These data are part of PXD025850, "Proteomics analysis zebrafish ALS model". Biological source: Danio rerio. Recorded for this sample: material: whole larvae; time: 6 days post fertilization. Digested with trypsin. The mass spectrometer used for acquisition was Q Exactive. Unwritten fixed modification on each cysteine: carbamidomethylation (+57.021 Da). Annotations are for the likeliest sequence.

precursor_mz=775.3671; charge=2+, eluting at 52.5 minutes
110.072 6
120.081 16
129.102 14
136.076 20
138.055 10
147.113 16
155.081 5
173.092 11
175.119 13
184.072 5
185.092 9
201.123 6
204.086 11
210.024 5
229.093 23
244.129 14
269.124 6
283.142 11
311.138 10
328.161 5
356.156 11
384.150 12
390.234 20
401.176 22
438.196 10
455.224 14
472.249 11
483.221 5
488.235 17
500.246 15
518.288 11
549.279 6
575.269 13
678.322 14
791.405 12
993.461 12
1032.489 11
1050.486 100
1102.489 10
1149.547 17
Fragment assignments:
147.113,y1
390.234,y4
518.288,y5
678.322,y6
791.405,y7
993.461,y9
1050.486,y10
1149.547,y11
173.092,b2
401.176,b4
500.246,b5
129.102,y1-H2O
488.235,y9-H2O^2+
155.081,b2-H2O
269.124,b3-H2O
384.150,b4-NH3
483.221,b5-NH3
472.249,a5
229.093,internal NN
244.129,internal VGS
328.161,internal NNV
Best candidate: ATNNVGSDLCQGSVK
Assignment confidence: firm, 99%
Chemical formula: C61H104N20O25S | Source protein: Titin isoform X1 (ttn.2, A0AC58GHF7) | Position in protein: 6689-6703 | Order not shown by the fragments: A1-T2, S7-D8, G12-V14